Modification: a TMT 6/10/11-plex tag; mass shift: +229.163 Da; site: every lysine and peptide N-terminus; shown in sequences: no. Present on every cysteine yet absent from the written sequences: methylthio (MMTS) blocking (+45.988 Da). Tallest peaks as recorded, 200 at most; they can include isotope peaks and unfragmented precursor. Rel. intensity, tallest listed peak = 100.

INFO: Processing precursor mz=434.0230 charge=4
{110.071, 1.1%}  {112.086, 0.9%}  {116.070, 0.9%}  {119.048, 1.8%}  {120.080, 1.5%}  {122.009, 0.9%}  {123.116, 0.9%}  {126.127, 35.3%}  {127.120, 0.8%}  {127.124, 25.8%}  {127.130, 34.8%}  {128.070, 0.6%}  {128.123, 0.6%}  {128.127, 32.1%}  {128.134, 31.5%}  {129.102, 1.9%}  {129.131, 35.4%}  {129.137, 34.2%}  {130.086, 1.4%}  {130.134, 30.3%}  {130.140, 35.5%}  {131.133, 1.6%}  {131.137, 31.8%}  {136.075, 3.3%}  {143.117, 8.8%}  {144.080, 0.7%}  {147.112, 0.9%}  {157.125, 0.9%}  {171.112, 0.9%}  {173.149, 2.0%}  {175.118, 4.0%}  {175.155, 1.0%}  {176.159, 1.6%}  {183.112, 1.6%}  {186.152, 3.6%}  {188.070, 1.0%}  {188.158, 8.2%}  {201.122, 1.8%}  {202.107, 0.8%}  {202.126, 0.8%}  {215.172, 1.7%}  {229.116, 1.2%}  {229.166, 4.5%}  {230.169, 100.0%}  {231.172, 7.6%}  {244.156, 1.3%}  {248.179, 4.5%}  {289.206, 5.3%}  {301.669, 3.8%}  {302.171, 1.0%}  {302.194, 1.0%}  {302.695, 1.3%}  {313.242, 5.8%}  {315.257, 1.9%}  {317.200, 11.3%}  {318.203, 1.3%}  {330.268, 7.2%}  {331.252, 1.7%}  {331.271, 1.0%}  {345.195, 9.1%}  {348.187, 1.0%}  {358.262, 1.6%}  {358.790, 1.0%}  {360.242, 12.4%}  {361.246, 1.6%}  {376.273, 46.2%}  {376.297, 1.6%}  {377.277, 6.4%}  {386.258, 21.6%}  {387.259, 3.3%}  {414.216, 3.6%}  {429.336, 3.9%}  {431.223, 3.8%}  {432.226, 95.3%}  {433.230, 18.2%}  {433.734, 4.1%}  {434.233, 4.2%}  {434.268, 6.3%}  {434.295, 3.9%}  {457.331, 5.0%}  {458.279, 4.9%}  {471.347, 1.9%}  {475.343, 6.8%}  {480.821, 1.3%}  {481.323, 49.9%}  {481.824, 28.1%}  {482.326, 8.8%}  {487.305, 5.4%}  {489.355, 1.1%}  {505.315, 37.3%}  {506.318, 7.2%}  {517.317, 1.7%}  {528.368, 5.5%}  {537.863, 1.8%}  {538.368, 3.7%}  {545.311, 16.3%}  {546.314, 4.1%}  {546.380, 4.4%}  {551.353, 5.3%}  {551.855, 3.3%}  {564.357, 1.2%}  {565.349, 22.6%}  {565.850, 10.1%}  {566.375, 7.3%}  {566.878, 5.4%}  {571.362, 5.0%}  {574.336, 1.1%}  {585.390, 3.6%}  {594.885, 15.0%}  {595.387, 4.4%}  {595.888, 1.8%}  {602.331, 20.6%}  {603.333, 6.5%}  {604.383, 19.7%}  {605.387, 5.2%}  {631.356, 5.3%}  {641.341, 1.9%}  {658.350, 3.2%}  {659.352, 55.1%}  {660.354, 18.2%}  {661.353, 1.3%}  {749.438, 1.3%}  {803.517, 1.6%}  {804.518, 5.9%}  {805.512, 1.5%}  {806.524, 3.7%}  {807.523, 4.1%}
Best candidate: SDLGGIKVEK (confident)
Modified residues: only the fixed ones | Elemental formula: C69[13C]12H140N15[15N]3O22 | Monoisotopic mass: 1732.0703 Da | Error: -4.3 ppm | Matched intensity: 83% | Cleavages seen: 9 of 9 | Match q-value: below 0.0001 | Observed mass: 1732.063 Da | Residues the ladder does not order: none
Labelled peaks:
- 126.13: reporter ion
- 127.12: reporter ion
- 127.12: reporter ion
- 127.13: reporter ion
- 128.12: reporter ion
- 128.13: reporter ion
- 128.13: reporter ion
- 129.13: reporter ion
- 129.14: reporter ion
- 130.13: reporter ion
- 130.14: reporter ion
- 131.13: reporter ion
- 131.14: reporter ion
- 143.12: LG-CO internal
- 171.11: LG internal
- 201.12: DL-CO internal
- 229.12: DL internal
- 230.17: tag ion
- 231.17: tag ion M+1
- 244.16: y2-H2O^2
- 289.21: a1
- 302.70: y3^2
- 317.20: b1
- 318.20: b1 M+1
- 358.26: y1-H2O
- 376.27: y1
- 377.28: y1 M+1
- 414.22: b2-H2O
- 429.34: KV-CO internal
- 432.23: b2
- 433.23: b2 M+1
- 434.23: b2 M+2
- 457.33: KV internal
- 471.35: IK internal
- 481.32: y4^2
- 481.82: y4^2 M+1
- 482.33: y4^2 M+2
- 487.31: y2-H2O
- 505.32: y2
- 506.32: y2 M+1
- 517.32: a3
- 528.37: GIK internal
- 537.86: y5^2
- 545.31: b3
- 546.31: b3 M+1
- 565.35: b7^2
- 565.85: b7^2 M+1
- 566.38: y6^2
- 566.88: y6^2 M+1
- 574.34: a4
- 585.39: GGIK internal
- 594.89: y7^2
- 595.39: y7^2 M+1
- 595.89: y7^2 M+2
- 602.33: b4
- 603.33: b4 M+1
- 604.38: y3
- 605.39: y3 M+1
- 631.36: a5
- 641.34: b5-H2O
- 659.35: b5
- 660.35: b5 M+1
- 661.35: b5 M+2

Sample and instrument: Species in the dataset: Mus musculus and Rattus norvegicus. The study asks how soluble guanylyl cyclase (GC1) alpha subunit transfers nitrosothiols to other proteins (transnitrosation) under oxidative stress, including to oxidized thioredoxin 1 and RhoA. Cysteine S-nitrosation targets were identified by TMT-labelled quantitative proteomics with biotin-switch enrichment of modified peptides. The digest was prepared with trypsin. These spectra were measured on Q Exactive HF.